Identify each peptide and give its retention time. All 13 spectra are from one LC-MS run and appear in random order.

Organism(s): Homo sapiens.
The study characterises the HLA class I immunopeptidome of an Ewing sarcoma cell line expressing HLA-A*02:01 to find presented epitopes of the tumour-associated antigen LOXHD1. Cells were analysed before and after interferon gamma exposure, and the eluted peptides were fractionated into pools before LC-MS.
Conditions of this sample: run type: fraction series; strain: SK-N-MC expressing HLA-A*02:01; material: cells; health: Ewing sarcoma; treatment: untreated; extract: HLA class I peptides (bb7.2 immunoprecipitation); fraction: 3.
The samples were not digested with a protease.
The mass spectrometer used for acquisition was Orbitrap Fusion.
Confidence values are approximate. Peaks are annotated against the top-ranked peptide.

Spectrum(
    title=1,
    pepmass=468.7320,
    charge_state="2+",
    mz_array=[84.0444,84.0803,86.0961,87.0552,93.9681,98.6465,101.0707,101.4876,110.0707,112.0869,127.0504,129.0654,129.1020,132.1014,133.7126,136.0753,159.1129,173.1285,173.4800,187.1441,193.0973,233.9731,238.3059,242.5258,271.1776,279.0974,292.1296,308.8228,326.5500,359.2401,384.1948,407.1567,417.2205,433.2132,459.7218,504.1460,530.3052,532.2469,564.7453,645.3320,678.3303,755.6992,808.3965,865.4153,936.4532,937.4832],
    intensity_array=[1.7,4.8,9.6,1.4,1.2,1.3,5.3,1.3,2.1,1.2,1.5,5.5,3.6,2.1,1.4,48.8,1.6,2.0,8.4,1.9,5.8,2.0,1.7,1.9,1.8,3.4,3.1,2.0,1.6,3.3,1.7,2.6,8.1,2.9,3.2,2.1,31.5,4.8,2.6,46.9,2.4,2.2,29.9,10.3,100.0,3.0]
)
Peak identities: y1 +L 132.1014; y3 +AR 359.2401; y5 +GN 530.3052; y6 +D 645.3320; y7 +Y 808.3965; y8 +G 865.4153; y8^2+ 433.2132; b2 +AG 129.0654; b3 +Y 292.1296; b4 +D 407.1567; y2-NH3 271.1776; a2 101.0707; precursor-H2O^2+ 459.7218; precursor 936.4532; int(YD) 279.0974; immonium L/I 86.0961; immonium N 87.0552; immonium R-NH3 112.0869; immonium Y 136.0753
Sequence: AGYDGNARL
Certainty: high, 99%
Recorded at 33.1 min

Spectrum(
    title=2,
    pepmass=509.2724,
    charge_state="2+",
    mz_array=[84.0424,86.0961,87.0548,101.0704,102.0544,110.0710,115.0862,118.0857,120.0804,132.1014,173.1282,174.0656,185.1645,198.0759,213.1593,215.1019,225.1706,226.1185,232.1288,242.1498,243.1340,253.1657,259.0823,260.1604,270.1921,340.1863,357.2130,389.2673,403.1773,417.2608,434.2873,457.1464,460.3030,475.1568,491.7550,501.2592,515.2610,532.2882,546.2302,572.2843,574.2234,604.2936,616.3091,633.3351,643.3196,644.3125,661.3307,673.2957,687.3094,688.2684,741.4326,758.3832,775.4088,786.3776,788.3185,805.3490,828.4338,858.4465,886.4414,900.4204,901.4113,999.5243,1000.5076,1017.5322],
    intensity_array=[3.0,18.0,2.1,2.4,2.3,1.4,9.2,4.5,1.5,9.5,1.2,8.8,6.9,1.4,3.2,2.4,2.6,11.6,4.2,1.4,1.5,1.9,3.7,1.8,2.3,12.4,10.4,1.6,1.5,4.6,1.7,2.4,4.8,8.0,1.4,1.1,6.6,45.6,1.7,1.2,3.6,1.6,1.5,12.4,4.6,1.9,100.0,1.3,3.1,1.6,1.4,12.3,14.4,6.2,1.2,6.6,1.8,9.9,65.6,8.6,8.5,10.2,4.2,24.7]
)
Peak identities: y1 +L 132.1014; y2 +Q 260.1604; y3 +P 357.2130; b2 +RL 270.1921; b3 +F 417.2608; b4 +D 532.2882; b5 +E 661.3307; b6 +P 758.3832; b7 +Q 886.4414; y2-H2O 242.1498; y2-NH3 243.1340; y3-NH3 340.1863; b2-NH3 253.1657; b4-NH3 515.2610; b5-H2O 643.3196; a3 389.2673; a5 633.3351; a7 858.4465; precursor 1017.5322; int(PQ) 226.1185; immonium L/I 86.0961; immonium Q 101.0704; immonium E 102.0544; immonium F 120.0804
Sequence: RLFDEPQL
Certainty: high, 99%
Recorded at 68.9 min

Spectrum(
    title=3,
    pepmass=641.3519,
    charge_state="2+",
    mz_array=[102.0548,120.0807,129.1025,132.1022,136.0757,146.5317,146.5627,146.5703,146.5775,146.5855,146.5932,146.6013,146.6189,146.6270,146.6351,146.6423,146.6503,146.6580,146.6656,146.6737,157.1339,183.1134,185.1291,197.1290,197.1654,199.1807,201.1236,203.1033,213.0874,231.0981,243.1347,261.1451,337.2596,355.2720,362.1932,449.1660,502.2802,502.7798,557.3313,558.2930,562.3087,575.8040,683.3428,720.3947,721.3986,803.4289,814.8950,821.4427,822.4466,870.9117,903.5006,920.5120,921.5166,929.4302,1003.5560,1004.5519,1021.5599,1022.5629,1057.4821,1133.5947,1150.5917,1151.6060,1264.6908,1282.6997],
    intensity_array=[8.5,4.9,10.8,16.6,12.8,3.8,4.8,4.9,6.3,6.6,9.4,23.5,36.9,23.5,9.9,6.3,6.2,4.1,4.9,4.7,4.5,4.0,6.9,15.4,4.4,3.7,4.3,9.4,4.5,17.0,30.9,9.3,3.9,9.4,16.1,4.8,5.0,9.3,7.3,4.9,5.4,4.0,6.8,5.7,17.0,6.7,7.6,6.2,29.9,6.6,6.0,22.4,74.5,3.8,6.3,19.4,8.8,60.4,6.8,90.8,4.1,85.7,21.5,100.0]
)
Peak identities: y1 +I 132.1022; y2 +E 261.1451; y3 +T 362.1932; y5 +TV 562.3087; b3 +KLI 355.2720; b5 +SD 557.3313; b6 +Y 720.3947; b7 +T 821.4427; b8 +V 920.5120; b9 +T 1021.5599; b10 +E 1150.5917; b10^2+ 575.8040; y2-H2O 243.1347; b3-H2O 337.2596; b7-H2O 803.4289; b9-H2O 1003.5560; b9-H2O^2+ 502.2802; immonium E 102.0548; immonium Y 136.0757
Sequence: KLISDYTVTEI
Certainty: high, 99%
Recorded at 70.9 min

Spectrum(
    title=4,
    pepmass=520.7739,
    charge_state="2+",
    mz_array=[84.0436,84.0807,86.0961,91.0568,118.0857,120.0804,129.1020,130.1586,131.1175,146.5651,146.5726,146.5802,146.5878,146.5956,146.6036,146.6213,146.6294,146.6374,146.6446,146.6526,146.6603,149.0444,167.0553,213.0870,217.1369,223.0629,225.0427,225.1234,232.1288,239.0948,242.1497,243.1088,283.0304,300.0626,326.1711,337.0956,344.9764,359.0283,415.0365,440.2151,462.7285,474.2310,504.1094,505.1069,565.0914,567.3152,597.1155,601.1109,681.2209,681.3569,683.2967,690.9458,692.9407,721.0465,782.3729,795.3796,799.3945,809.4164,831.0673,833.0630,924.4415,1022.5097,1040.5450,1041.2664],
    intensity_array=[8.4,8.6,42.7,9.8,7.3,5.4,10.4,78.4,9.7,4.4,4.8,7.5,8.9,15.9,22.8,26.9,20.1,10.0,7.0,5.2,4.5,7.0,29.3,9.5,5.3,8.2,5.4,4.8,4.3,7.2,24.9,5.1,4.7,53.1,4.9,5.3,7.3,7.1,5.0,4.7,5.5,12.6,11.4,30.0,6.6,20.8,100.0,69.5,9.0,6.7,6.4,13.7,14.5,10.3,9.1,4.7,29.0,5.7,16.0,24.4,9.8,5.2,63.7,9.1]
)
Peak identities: y1 +V 118.0857; y2 +N 232.1288; y4 +NQ 474.2310; y7 +PDI 799.3945; b2 +LQ 242.1497; b5 +PDI 567.3152; b6 +N 681.3569; b7 +Q 809.4164; y7-NH3 782.3729; b2-NH3 225.1234; immonium Q-NH3 84.0436; immonium L/I 86.0961
Sequence: LQPDINQNV
Certainty: high, 99%
Recorded at 52.0 min

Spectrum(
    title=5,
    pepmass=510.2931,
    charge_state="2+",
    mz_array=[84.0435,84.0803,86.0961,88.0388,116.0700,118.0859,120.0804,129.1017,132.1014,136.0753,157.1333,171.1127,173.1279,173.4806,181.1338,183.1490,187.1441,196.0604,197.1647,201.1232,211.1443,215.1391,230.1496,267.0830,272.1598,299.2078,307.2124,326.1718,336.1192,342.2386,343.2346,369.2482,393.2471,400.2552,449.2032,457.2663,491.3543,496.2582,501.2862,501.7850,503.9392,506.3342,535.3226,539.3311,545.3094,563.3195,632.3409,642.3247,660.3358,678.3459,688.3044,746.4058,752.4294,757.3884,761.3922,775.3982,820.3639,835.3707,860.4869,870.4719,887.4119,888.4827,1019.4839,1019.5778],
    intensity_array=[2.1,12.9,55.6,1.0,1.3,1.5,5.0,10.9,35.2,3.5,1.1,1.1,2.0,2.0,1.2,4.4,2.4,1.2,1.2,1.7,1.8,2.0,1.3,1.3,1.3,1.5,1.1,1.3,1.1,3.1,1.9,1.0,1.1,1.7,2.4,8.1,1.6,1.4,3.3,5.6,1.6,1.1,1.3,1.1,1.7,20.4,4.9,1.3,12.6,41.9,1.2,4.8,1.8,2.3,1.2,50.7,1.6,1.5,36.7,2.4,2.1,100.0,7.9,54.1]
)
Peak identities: y1 +I 132.1014; y3 +PI 342.2386; y4 +D 457.2663; b2 +KT 230.1496; b3 +I 343.2346; b4 +G 400.2552; b5 +Y 563.3195; b6 +D 678.3459; b7 +P 775.3982; b8 +I 888.4827; b5-H2O 545.3094; b6-H2O 660.3358; b7-H2O 757.3884; b8-H2O 870.4719; a5 535.3226; a8 860.4869; precursor-H2O^2+ 501.2862; precursor 1019.5778; int(IG) 171.1127; int(PI-CO) 183.1490; int(TI-CO) 187.1441; int(PI) 211.1443; int(TI) 215.1391; int(TIG) 272.1598; int(DPI) 326.1718; int(GYD) 336.1192; int(IGYD) 449.2032; immonium K-NH3 84.0803; immonium L/I 86.0961; immonium D 88.0388; immonium Y 136.0753
Sequence: KTIGYDPII
Certainty: high, 99%
Recorded at 63.7 min

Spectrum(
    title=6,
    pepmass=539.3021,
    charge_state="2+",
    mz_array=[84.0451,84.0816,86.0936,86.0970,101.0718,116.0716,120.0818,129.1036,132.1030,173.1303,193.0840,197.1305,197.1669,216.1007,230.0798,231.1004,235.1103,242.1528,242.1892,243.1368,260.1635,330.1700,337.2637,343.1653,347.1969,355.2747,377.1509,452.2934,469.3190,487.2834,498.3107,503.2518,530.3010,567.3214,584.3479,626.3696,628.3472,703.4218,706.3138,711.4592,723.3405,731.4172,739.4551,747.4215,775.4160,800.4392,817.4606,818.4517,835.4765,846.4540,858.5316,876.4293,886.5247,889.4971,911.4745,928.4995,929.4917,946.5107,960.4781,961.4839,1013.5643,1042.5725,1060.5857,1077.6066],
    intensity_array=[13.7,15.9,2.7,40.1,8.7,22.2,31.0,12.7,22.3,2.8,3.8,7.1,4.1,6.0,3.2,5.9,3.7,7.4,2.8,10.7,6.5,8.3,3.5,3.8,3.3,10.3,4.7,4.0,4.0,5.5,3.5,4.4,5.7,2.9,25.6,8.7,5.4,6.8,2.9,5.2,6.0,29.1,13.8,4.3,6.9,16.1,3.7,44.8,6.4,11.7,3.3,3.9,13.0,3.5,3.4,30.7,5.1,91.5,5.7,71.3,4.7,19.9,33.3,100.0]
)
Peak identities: y1 +I 132.1030; y2 +Q 260.1635; y3 +S 347.1969; y6 +NDF 723.3405; b2 +KL 242.1892; b3 +I 355.2747; b4 +N 469.3190; b5 +D 584.3479; b6 +F 731.4172; b7 +S 818.4517; b8 +Q 946.5107; y2-H2O 242.1528; y2-NH3 243.1368; y3-NH3 330.1700; y6-NH3 706.3138; b3-H2O 337.2637; b4-NH3 452.2934; b5-NH3 567.3214; b7-H2O 800.4392; b8-H2O 928.4995; b8-NH3 929.4917; a6 703.4218; precursor-H2O^2+ 530.3010; precursor 1077.6066; int(SQ) 216.1007; int(ND) 230.0798; int(FS) 235.1103; int(IND) 343.1653; int(NDF) 377.1509; immonium Q-NH3 84.0451; immonium K-NH3 84.0816; immonium L/I 86.0970; immonium Q 101.0718; immonium F 120.0818
Sequence: KLINDFSQI
Certainty: high, 99%
Recorded at 68.8 min

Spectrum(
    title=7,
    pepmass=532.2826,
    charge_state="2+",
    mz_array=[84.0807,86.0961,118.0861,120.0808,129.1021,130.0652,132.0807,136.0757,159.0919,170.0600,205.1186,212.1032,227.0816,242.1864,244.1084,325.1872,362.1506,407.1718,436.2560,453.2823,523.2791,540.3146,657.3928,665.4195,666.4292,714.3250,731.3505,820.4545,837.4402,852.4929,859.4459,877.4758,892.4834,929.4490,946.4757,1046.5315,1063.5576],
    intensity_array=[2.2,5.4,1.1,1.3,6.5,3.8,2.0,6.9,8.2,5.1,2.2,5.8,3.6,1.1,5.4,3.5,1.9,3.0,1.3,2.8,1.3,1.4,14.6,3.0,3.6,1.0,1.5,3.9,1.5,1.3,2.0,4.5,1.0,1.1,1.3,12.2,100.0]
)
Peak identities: y1 +V 118.0861; y2 +S 205.1186; y6 657.3928; y7 +Y 820.4545; y8 +G 877.4758; b2 +WG 244.1084; b3 +Y 407.1718; b6 +PNL 731.3505; b7 +K 859.4459; b8 +S 946.4757; b6-NH3 714.3250; b8-NH3 929.4490; precursor-H2O^2+ 523.2791; precursor 1063.5576; int(PNL) 325.1872; int(PNLK) 453.2823; int(PNLKS) 540.3146; immonium K-NH3 84.0807; immonium L/I 86.0961; immonium Y 136.0757; immonium W 159.0919
Sequence: WGYPNLKSV
Certainty: high, 99%
Recorded at 65.6 min

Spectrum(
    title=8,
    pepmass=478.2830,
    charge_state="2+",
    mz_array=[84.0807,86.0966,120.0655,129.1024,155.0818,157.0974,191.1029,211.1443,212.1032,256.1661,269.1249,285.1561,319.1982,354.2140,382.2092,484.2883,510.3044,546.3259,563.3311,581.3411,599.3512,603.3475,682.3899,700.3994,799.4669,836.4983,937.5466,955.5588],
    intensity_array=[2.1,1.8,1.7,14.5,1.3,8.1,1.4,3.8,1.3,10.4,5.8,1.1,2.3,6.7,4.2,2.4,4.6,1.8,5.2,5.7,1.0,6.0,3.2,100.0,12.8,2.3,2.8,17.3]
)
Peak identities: y1 +T 120.0655; y2 +A 191.1029; y3 +K 319.1982; y6 +GGL 546.3259; y7 +G 603.3475; y8 +P 700.3994; y9 +V 799.4669; b2 +GV 157.0974; b3 +V 256.1661; b10 836.4983; y8-H2O 682.3899; a2 129.1024; precursor 955.5588; int(PG) 155.0818; int(PGG) 212.1032; int(PGGG) 269.1249; int(GGGL) 285.1561; int(PGGGL) 382.2092; int(PGGGLK) 510.3044; immonium K-NH3 84.0807; immonium L/I 86.0966
Sequence: GVVPGGGLKAT
Certainty: high, 99%
Recorded at 39.7 min

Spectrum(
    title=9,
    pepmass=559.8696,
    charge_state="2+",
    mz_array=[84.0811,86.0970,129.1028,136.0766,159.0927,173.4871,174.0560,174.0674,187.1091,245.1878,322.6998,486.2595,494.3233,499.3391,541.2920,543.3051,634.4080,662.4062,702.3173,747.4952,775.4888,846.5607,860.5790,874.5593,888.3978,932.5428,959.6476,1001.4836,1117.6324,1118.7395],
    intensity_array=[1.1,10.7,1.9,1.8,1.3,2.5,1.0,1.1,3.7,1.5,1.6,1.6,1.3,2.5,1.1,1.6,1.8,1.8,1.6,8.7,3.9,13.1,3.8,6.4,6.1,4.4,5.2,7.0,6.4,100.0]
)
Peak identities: y2 +LL 245.1878; b4 499.3391; b5 +Y 662.4062; b6 +I 775.4888; b7 +V 874.5593; b8^2+ +L 494.3233; b5-H2O^2+ 322.6998; a5 634.4080; a6 747.4952; a7 846.5607; precursor 1118.7395; immonium K-NH3 84.0811; immonium L/I 86.0970; immonium Y 136.0766
Sequence: RLTKYIVLL
Certainty: fairly high, 90%
Other possibilities: KKYKNIVLL - very low, 10%
More than one peptide fits the precursor and some of the fragments.
Recorded at 75.8 min

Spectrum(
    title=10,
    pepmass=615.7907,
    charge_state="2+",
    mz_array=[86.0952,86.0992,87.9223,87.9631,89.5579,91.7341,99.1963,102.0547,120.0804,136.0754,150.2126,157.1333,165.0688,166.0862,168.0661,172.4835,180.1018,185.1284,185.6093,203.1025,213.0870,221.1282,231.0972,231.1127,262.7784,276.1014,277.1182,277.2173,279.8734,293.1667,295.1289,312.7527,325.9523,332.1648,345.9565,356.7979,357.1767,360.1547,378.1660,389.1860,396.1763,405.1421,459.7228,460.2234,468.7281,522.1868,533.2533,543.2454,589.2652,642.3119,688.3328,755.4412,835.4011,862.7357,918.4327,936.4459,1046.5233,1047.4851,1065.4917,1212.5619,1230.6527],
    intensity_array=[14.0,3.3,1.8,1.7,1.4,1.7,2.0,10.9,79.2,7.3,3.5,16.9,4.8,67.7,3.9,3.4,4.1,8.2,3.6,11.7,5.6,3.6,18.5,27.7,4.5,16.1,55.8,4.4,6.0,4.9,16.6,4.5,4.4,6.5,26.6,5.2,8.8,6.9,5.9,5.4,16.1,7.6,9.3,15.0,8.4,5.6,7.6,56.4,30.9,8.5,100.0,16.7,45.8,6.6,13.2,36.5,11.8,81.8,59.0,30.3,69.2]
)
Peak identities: y1 +F 166.0862; y2 +E 295.1289; y3 +T 396.1763; y4 +F 543.2454; y5 +V 642.3119; b2 +AL 185.1284; b3 +M[Oxidation] 332.1648; b4 +Q 460.2234; b5 +E 589.2652; b6 +V 688.3328; b7 +F 835.4011; b8 +T 936.4459; b9 +E 1065.4917; y2-H2O 277.1182; y3-H2O 378.1660; b8-H2O 918.4327; b9-H2O 1047.4851; a2 157.1333; int(TE-CO) 203.1025; int(TE-H2O) 213.0870; int(TE) 231.0972; int(M[Oxidation]Q) 276.1014; int(QEV) 357.1767; int(LM[Oxidation]Q) 389.1860; int(M[Oxidation]QE) 405.1421; immonium L/I 86.0952; immonium E 102.0547; immonium F 120.0804
Sequence: ALM[Oxidation]QEVFTEF
Certainty: high, 99%
Recorded at 89.4 min

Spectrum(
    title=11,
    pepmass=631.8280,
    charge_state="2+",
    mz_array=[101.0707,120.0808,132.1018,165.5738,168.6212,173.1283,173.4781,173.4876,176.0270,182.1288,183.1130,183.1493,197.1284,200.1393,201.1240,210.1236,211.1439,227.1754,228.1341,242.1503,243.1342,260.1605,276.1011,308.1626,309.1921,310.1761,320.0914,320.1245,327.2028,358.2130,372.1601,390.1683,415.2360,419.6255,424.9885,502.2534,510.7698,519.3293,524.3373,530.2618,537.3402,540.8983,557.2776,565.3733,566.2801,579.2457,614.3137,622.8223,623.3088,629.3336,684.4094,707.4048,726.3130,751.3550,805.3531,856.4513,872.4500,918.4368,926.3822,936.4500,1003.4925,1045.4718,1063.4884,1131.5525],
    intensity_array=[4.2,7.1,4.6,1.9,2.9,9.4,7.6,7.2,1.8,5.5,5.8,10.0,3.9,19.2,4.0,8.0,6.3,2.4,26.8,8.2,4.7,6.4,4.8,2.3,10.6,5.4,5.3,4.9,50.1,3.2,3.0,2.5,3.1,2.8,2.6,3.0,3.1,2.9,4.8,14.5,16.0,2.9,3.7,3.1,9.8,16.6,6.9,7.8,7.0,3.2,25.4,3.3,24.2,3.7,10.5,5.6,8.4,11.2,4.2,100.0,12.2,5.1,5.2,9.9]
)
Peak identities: y1 +I 132.1018; y2 +Q 260.1605; y5 +GDM[Oxidation] 579.2457; y6 +F 726.3130; y8 +PL 936.4500; b2 +QV 228.1341; b3 +V 327.2028; b5 +PL 537.3402; b6 +F 684.4094; b8 +GD 856.4513; b9 +M[Oxidation] 1003.4925; b10 +Q 1131.5525; y2-H2O 242.1503; y2-NH3 243.1342; y3-NH3 390.1683; y8-CH4SO 872.4500; y8-H2O 918.4368; b2-H2O 210.1236; b3-H2O 309.1921; b3-NH3 310.1761; b5-H2O 519.3293; a1 101.0707; a2 200.1393; precursor-H2O^2+ 622.8223; precursor-NH3^2+ 623.3088; int(PL-CO) 183.1493; int(VP) 197.1284; int(PL) 211.1439; int(M[Oxidation]Q) 276.1011; int(GDM[Oxidation]) 320.0914; int(FGD) 320.1245; int(PLF) 358.2130; int(PLFG) 415.2360; int(PLFGD) 530.2618; immonium F 120.0808
Sequence: QVVPLFGDM[Oxidation]QI
Certainty: high, 99%
Recorded at 94.6 min

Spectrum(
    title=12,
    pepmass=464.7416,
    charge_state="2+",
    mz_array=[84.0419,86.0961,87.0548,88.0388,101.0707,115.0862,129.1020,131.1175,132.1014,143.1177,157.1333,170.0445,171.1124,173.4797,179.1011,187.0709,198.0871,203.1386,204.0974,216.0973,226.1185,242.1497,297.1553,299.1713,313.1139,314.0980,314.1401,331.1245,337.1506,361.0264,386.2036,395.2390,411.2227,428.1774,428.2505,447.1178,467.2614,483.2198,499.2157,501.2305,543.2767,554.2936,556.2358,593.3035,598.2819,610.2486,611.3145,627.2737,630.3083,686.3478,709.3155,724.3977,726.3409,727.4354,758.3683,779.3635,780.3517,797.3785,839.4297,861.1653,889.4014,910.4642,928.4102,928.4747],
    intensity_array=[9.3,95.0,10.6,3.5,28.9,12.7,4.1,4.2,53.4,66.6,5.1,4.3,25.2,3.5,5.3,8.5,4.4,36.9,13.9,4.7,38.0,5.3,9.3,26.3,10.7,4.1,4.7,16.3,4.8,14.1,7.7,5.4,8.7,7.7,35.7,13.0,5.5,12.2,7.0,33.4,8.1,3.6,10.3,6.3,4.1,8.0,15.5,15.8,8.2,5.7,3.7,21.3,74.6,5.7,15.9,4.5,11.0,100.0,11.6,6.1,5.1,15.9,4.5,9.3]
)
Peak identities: y1 +L 132.1014; y2 +A 203.1386; y4 +PQ 428.2505; y5 +D 543.2767; y6 +S 630.3083; y7 +Q 758.3683; b2 +GI 171.1124; b3 +Q 299.1713; b4 +S 386.2036; b5 +D 501.2305; b6 +P 598.2819; b7 +Q 726.3409; b8 +A 797.3785; y4-NH3 411.2227; b5-H2O 483.2198; b7-NH3 709.3155; b8-H2O 779.3635; b8-NH3 780.3517; a2 143.1177; precursor 928.4747; int(QS-H2O) 198.0871; int(QS) 216.0973; int(PQ) 226.1185; int(IQ) 242.1497; int(PQA) 297.1553; int(QSD-H2O) 313.1139; int(QSD) 331.1245; int(QSDP) 428.1774; immonium L/I 86.0961; immonium D 88.0388; immonium Q 101.0707
Sequence: GIQSDPQAL
Certainty: high, 99%
Recorded at 49.0 min

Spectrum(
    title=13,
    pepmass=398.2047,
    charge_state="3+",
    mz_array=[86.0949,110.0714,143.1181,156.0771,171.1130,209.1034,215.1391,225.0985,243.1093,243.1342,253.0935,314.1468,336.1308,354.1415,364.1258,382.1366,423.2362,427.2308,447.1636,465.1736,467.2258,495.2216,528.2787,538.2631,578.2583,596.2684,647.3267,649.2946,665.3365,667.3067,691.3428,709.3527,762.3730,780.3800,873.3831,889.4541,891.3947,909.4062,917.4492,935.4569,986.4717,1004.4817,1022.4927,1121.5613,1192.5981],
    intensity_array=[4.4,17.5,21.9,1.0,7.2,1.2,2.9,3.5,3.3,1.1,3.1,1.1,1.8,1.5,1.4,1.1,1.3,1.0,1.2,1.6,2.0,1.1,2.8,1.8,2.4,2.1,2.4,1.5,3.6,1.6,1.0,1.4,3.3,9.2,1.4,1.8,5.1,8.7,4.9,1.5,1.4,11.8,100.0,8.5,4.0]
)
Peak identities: y2 +HS 243.1093; y3 +A 314.1468; y4 +L 427.2308; y5 +T 528.2787; y8 +EDH 909.4062; y9 +L 1022.4927; y10 +V 1121.5613; b2 +AV 171.1130; y2-H2O 225.0985; y8-H2O 891.3947; y9-H2O 1004.4817; a2 143.1181; precursor 1192.5981; int(AH) 209.1034; int(TL) 215.1391; int(LE) 243.1342; int(DH) 253.0935; int(DHT-H2O) 336.1308; int(DHT) 354.1415; int(EDH-H2O) 364.1258; int(EDH) 382.1366; int(HTLA) 423.2362; int(DHTL) 467.2258; int(LEDH) 495.2216; immonium L/I 86.0949; immonium H 110.0714
Sequence: AVLEDHTLAHS
Certainty: high, 99%
Recorded at 32.7 min